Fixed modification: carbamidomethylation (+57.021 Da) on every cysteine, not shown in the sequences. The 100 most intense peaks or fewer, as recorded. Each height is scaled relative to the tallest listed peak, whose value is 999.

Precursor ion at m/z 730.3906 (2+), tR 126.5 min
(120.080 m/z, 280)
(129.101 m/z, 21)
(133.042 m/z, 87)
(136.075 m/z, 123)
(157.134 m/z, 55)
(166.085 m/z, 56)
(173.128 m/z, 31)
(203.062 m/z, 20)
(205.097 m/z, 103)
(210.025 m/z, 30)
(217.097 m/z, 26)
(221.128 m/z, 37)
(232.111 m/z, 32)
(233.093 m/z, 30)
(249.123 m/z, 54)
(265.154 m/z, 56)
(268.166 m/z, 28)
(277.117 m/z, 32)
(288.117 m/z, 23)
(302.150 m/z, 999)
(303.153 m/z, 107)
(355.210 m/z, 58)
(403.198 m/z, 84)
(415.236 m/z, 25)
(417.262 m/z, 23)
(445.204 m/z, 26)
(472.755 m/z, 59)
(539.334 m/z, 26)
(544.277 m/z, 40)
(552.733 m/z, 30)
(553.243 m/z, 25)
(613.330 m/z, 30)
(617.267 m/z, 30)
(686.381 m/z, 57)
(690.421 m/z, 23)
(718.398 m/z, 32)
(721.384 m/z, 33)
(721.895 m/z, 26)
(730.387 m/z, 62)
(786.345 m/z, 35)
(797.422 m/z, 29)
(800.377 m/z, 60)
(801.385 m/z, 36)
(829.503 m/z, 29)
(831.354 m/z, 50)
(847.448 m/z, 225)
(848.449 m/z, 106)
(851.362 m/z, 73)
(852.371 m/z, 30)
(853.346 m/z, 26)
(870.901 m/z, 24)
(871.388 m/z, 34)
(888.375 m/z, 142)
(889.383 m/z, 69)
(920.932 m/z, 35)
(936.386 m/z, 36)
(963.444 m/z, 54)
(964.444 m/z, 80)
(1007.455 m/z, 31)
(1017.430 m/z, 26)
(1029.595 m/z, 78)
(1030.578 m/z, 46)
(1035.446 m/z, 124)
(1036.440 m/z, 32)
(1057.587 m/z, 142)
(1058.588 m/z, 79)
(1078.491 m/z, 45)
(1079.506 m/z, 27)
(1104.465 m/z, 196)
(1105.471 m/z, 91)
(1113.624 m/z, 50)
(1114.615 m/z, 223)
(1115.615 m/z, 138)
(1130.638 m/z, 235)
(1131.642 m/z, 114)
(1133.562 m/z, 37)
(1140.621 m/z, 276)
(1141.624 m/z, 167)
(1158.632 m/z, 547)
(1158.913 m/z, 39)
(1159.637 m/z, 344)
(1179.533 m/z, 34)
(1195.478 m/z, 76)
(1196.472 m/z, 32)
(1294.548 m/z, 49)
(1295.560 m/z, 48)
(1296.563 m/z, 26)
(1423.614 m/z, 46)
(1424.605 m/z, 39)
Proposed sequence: IRFPGFEPLTPW
P(correct): 99%
Other contenders: nothing close
Molecular formula: C73H102N16O16 | Calculated mass: 1458.7660 Da | Backbone bonds with an ion: 7 of 11 | From protein: Interleukin enhancer-binding factor 2 (ILF2, Q12905) | Protein positions: 232-243 | Precursor neutral mass: 1458.767 Da | Specificity: one end was not made by the enzyme
Assignments: [(205.10, "y1"), (302.15, "y2"), (403.20, "y3"), (613.33, "y5"), (417.26, "b3"), (718.40, "b6"), (847.45, "b7"), (472.76, "b8++"), (1057.59, "b9"), (1158.63, "b10"), (1140.62, "b10-H2O"), (1029.60, "a9"), (1130.64, "a10"), (721.38, "precursor-H2O++"), (730.39, "precursor++"), (249.12, "int FE-CO"), (277.12, "int FE"), (120.08, "imm F"), (303.15, "y2 M+1"), (848.45, "b7 M+1"), (1058.59, "b9 M+1"), (1131.64, "a10 M+1"), (1141.62, "b10-H2O M+1"), (1159.64, "b10 M+1")]

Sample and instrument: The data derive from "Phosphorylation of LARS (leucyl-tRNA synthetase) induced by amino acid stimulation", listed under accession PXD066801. Sampled organism(s): Homo sapiens. Peptides were produced with trypsin as the protease. The peptides were measured on Orbitrap Eclipse.